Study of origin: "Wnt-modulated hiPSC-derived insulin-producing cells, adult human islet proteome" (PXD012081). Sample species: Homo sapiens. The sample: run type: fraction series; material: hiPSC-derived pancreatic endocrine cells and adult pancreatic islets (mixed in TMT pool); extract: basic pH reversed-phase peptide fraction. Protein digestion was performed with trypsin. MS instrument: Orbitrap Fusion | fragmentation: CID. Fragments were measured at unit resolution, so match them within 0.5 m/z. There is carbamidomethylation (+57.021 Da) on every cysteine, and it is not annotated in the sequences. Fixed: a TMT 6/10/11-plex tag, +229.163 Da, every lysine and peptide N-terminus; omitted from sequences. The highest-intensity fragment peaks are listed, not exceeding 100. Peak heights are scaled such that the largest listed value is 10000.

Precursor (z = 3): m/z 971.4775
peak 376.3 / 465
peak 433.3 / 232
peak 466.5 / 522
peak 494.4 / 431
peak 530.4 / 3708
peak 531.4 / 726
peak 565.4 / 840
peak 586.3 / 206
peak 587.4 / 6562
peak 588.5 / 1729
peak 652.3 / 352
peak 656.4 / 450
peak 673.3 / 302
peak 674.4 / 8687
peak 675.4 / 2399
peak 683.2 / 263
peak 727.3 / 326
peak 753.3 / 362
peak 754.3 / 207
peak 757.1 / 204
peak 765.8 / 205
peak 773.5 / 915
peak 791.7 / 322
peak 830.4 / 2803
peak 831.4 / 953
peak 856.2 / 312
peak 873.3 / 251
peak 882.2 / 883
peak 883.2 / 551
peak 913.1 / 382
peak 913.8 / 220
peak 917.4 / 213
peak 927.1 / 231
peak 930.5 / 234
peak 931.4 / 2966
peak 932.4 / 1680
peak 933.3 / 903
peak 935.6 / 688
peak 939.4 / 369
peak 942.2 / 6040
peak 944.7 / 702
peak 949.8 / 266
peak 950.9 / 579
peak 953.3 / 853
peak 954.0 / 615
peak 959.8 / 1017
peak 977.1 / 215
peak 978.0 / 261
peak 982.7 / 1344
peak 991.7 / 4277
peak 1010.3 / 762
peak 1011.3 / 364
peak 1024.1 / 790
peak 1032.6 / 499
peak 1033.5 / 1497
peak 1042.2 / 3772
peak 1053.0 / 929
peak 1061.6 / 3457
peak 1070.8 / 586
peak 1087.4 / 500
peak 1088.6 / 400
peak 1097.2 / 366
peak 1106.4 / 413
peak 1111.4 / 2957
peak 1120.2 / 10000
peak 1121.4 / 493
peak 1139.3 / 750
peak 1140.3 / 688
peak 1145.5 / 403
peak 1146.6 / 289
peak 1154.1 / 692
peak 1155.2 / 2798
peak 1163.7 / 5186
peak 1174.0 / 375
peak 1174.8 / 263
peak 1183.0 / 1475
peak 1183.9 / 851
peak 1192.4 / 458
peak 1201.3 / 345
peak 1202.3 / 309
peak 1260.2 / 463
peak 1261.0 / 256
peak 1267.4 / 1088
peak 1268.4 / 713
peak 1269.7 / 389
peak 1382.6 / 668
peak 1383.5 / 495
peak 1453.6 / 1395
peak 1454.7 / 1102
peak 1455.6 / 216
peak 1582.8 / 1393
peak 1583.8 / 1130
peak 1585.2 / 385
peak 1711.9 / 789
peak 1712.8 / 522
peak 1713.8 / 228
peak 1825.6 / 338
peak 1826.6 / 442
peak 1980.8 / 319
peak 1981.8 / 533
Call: TYASTEQEQDAEENGVTGVSGPGK
ID confidence: firm, 99%
Elemental formula: C116[13C]8H196N30[15N]2O48; Intensity explained: 71%; Bonds covered: 19 of 23; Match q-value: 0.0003; Protein match: Multidrug resistance-associated protein 1 (ABCC1, P33527); Residues: 868-891; Neutral mass: 2911.411 Da; Stretches of unproven order: T1-Y2, Q7-Q9, N14-G15
Matched peaks:
* 1120.2 = b19^2
* 674.4 = y5
* 587.4 = y4
* 942.2 = b15^2
* 1163.7 = b20^2
* 991.7 = b16^2
* 1042.2 = b17^2
* 530.4 = y3
* 1061.6 = b18-18^2
* 931.4 = y8
* 830.4 = y7
* 675.4 = y5 iso1
* 588.5 = y4 iso1
* 932.4 = y8 iso1
* 1183.0 = b21-18^2
* 1453.6 = b11
* 1582.8 = b12
* 1583.8 = b12 iso1
* 1454.7 = b11 iso1
* 1267.4 = b9
* 831.4 = y7 iso1
* 773.5 = y6
* 882.2 = b6
* 565.4 = b3
* 1711.9 = b13
* 531.4 = y3 iso1
* 1268.4 = b9 iso1
* 1382.6 = b10
* 883.2 = b6 iso1
* 1981.8 = b16
* 1712.8 = b13 iso1
* 1383.5 = b10 iso1
* 376.3 = y1
* 656.4 = y5-18
* 494.4 = b2
* 753.3 = b5
* 652.3 = b4
* 433.3 = y2
* 754.3 = b5 iso1
* 765.8 = y14^2